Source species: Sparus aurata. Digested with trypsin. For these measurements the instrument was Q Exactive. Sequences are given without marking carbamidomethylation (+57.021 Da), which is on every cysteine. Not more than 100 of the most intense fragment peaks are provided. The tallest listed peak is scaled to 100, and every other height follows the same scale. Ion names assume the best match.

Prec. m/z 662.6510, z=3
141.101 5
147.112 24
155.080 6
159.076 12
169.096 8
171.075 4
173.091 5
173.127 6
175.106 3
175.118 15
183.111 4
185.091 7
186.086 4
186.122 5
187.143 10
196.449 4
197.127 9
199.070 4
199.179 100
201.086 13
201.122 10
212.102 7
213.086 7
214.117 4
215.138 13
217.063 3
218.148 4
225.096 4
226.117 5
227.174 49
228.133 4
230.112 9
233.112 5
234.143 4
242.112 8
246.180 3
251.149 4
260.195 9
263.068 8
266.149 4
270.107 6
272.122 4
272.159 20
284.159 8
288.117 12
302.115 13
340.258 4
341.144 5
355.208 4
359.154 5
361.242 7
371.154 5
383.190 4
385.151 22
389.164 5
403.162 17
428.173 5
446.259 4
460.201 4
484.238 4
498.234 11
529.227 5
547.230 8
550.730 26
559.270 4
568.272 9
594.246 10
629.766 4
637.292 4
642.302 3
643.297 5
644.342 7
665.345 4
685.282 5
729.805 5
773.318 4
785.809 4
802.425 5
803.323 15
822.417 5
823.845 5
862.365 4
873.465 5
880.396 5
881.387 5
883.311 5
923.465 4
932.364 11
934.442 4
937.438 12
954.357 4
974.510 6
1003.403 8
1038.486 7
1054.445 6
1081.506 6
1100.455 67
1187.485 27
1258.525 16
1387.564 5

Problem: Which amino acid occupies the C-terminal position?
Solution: It is lysine (K).

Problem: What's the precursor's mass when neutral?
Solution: Result 1984.931 Da; calc: (m/z − 1.00728) × 3.

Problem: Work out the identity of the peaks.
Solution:
199.179  a(2)
1100.455  y(9)
227.174  b(2)
1187.485  y(10)
550.730  y(9)++
147.112  y(1)
1258.525  y(11)
803.323  y(6)
215.138  int LT
201.086  int AE
159.076  int SA
288.117  int SAE
932.364  y(7)
594.246  y(10)++
187.143  int LT-CO
201.122  y(2)-NH3
197.127  int LT-H2O
1003.403  y(8)
169.096  int PA
185.091  int SP
270.107  int SAE-H2O
643.297  y(5)
823.845  y(15)++
389.164  int TSAE
729.805  y(13)++
359.154  int SAEA
141.101  int PA-CO
1387.564  y(12)
685.282  y(12)-H2O++
173.091  int AE-CO
272.122  int AEA
218.148  y(2)
355.208  y(3)
773.318  y(14)++
340.258  b(3)
629.766  y(11)++

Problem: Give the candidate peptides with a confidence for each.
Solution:
1. LILTSAEASPAECCQHAK (99%)

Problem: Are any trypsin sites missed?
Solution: No missed cleavages.

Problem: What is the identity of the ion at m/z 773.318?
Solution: That's y(14)++ at m/z 773.318, in other words the last 14 residues (SAEASPAECCQHAK), charge 2+.

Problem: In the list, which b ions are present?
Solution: b2 and b3.